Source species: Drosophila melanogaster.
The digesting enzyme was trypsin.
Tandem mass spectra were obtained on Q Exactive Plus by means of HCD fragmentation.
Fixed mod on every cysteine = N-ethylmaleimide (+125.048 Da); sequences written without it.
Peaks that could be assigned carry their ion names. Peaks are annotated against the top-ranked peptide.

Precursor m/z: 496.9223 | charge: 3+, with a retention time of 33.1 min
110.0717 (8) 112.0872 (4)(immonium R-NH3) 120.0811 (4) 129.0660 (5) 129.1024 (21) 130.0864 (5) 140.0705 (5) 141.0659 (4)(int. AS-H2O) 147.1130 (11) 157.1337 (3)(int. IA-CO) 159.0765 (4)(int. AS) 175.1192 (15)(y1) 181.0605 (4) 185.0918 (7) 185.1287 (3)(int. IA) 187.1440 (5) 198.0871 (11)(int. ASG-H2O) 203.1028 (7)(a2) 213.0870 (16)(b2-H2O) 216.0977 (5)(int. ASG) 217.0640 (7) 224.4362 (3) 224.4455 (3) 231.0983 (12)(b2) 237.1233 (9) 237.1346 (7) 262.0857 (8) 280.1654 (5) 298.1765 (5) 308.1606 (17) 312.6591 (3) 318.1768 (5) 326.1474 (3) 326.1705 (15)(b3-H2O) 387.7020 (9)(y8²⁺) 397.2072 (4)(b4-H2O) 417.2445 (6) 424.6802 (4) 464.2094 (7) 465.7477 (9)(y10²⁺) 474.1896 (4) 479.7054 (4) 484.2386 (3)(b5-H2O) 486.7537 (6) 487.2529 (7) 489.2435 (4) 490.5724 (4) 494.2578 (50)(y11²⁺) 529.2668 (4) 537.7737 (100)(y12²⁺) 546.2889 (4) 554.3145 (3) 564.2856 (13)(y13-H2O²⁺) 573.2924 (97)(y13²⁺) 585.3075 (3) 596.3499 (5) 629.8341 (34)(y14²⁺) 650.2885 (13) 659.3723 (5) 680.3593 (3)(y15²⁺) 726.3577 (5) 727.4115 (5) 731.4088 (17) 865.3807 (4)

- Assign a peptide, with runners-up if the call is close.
  ETIASGGVGGQGGSRR
Posterior probability: 99%

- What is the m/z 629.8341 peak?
  The peak at m/z 629.8341 is the ion y14²⁺, which here means the last 14 residues (IASGGVGGQGGSRR), charge 2+.

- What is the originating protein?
  Non-specific lethal 1, isoform M (nsl1, E2QD16), residues 844 to 859; it is shared, with other genes numbering 2.

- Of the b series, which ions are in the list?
  b2.